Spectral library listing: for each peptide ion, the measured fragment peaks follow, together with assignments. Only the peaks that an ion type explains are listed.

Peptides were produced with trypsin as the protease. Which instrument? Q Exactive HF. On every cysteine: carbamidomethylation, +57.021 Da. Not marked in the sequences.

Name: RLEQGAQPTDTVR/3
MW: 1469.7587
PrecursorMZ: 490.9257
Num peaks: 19
171.11 4 internal PT-CO
175.12 20 y1
199.11 3 internal PT
257.16 3 y2-NH3
314.13 5 internal PTD
344.68 8 y6++
375.23 24 y3
399.24 13 b3
527.29 7 b4
556.32 12 a5
584.31 81 b5
591.31 21 y5
627.36 34 a6
655.35 51 b6
670.35 6 y6-H2O
688.36 100 y6
755.41 7 a7
783.40 6 b7
799.39 6 y7-NH3
Match probability: 99%

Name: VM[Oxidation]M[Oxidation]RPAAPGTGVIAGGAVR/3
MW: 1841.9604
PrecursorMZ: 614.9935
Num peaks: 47
155.08 5 internal PG
157.13 3 internal IA-CO
175.12 14 y1
185.13 5 internal IA
186.09 3 internal AGG
228.13 3 internal GAV
238.12 7 internal PGT-H2O
247.11 3 b2
256.13 6 internal PGT
257.12 6 internal AGGA
257.16 7 y2-NH3
285.15 3 internal GGAV
313.15 9 internal PGTG
328.20 3 y3-NH3
359.67 4 b6++
394.21 3 internal PAAPG
395.19 5 b7++
402.24 8 y4
412.22 7 internal PGTGV
442.24 4 y5-NH3
443.72 3 b8++
459.27 70 y5
472.23 5 b9++
513.28 3 y6-NH3
513.75 6 b10-H2O++
518.80 5 y12-H2O++
522.75 6 b10++
527.80 4 y12++
530.30 100 y6
542.26 17 b11-H2O++
551.26 17 b11++
591.79 4 b12-H2O++
600.80 5 b12++
643.39 82 y7
725.37 17 b7-CH4SO
742.45 7 y8
761.38 7 a7
789.37 36 b7
799.48 23 y9
900.53 6 y10
943.44 3 b9
957.54 8 y11
1037.52 7 b11-CH4SO
1054.60 6 y12
1101.52 20 b11
1172.58 3 a12
1200.58 10 b12
Match probability: 95%